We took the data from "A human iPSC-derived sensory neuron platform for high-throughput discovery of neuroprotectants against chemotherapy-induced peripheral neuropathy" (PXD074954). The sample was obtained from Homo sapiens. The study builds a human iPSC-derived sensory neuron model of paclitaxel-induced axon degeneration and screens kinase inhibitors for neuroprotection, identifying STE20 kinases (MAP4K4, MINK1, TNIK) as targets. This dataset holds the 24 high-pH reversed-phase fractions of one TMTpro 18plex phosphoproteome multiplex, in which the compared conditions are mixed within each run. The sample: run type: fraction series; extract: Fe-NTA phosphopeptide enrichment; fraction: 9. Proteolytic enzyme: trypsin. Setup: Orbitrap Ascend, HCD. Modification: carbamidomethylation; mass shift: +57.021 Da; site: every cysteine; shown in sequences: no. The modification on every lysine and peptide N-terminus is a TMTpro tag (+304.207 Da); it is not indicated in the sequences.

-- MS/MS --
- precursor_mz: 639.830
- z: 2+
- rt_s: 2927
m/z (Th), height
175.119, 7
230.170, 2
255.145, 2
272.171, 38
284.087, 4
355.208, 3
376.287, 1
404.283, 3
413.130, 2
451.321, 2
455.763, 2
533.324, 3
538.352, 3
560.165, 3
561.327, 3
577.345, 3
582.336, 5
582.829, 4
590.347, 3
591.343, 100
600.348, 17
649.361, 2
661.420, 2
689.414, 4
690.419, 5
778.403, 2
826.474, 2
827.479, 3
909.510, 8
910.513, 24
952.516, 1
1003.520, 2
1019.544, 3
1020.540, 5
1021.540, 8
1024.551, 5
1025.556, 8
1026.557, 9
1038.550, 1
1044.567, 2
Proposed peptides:
#1 VEGVHT(+79.97)PR (prob. 0.99)
Mods: phosphorylation on T6
Formula: C46[13C]7H89N14[15N]2O18P
Explained intensity: 25%
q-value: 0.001
Neutral mass: 1277.645 Da
Stretches of unproven order: none
What each peak is:
ion	m/z
y(1) +R	175.119
y(2) +P	272.171
b(1) +V	404.283
b(2) +E	533.324
b(3) +G	590.347
b(4) +V	689.414
b(5) +H	826.474
y(2)-NH3	255.145
y(3)-H3PO4	355.208
b(6)-H3PO4	909.510
a(1)	376.287
a(4)	661.420